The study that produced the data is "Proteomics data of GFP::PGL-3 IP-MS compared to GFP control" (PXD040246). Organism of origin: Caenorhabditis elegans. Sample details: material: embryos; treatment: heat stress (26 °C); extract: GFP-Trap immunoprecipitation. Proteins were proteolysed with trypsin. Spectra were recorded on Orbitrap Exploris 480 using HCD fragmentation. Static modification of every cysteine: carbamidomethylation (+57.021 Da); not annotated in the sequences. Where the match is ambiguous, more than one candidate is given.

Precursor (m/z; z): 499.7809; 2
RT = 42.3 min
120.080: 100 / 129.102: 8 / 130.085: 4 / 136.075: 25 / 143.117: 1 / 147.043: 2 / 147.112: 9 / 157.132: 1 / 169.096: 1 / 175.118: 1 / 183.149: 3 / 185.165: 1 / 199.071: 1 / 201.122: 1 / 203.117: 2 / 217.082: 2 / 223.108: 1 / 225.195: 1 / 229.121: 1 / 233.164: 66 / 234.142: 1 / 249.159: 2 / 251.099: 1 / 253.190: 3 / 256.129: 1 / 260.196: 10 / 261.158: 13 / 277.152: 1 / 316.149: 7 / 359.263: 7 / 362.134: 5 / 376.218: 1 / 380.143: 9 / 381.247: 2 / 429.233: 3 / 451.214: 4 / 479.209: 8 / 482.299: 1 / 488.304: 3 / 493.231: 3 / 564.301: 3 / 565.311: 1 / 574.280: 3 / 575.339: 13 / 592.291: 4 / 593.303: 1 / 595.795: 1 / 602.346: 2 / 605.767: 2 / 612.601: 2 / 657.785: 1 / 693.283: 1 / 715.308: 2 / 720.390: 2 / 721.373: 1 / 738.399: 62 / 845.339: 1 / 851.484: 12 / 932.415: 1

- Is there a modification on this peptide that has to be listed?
  No.

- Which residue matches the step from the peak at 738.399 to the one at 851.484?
  Difference 113.085, in line with leucine or isoleucine (L/I) (residue mass 113.084).

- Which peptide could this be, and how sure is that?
  1) FLYSEVLK 99%

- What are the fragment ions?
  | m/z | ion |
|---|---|
| 120.080 | imm. F |
| 129.102 | y1-H2O |
| 130.085 | y1-NH3 |
| 136.075 | imm. Y |
| 147.112 | y1 |
| 199.071 | int(SE-H2O) |
| 217.082 | int(SE) |
| 223.108 | int(YS-CO) |
| 233.164 | a2 |
| 249.159 | int(LY-CO) |
| 251.099 | int(YS) |
| 260.196 | y2 |
| 261.158 | b2 |
| 277.152 | int(LY) |
| 316.149 | int(SEV) |
| 359.263 | y3 |
| 362.134 | int(YSE-H2O) |
| 380.143 | int(YSE) |
| 429.233 | int(SEVL) |
| 479.209 | int(YSEV) |
| 488.304 | y4 |
| 575.339 | y5 |
| 720.390 | y6-H2O |
| 721.373 | y6-NH3 |
| 738.399 | y6 |
| 851.484 | y7 |